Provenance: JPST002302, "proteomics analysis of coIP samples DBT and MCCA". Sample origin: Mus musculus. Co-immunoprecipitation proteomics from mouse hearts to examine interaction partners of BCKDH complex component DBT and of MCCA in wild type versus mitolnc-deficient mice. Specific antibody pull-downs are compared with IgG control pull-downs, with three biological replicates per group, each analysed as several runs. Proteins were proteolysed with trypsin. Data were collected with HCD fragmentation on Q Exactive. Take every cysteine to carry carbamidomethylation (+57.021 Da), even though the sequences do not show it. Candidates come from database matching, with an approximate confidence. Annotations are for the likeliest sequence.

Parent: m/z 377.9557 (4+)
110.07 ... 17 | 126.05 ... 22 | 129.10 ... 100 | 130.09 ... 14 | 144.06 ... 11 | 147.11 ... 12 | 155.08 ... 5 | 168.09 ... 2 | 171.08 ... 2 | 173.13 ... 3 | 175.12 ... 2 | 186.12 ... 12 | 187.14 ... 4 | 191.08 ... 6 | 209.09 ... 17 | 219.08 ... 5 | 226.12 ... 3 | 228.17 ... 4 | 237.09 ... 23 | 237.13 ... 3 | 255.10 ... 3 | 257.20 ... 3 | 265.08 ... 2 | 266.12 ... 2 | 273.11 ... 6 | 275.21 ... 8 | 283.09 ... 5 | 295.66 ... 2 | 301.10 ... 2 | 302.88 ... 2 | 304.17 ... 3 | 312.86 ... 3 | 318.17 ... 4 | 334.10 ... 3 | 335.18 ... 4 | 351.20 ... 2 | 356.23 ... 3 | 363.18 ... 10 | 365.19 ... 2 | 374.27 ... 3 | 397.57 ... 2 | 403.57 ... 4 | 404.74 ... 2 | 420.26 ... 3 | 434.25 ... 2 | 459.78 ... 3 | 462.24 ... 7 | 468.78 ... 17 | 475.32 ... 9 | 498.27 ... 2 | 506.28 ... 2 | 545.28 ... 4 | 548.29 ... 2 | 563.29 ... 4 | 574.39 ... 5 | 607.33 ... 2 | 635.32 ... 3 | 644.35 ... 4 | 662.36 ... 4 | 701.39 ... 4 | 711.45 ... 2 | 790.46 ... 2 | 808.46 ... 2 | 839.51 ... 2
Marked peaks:
- 110.07: immonium H
- 129.10: y1-18
- 130.09: y1-17
- 144.06: a1
- 147.11: y1
- 226.12: internal PGA
- 257.20: y2-18
- 266.12: internal GAH
- 273.11: a2
- 275.21: y2
- 283.09: b2-18
- 301.10: b2
- 312.86: y9^3+
- 356.23: y6^2+
- 363.18: internal PGAH
- 365.19: internal GAHV
- 374.27: y3
- 403.57: y12^3+
- 420.26: y8^2+
- 459.78: y9-18^2+
- 462.24: internal PGAHV
- 468.78: y9^2+
- 475.32: y4
- 563.29: internal PGAHVT
- 574.39: y5
- 711.45: y6
- 839.51: y8
Peptide matches:
1) (ac)-EESGKPGAHVTVKK [0.80]
2) something else [0.20]
Neutral mass: 1507.794 Da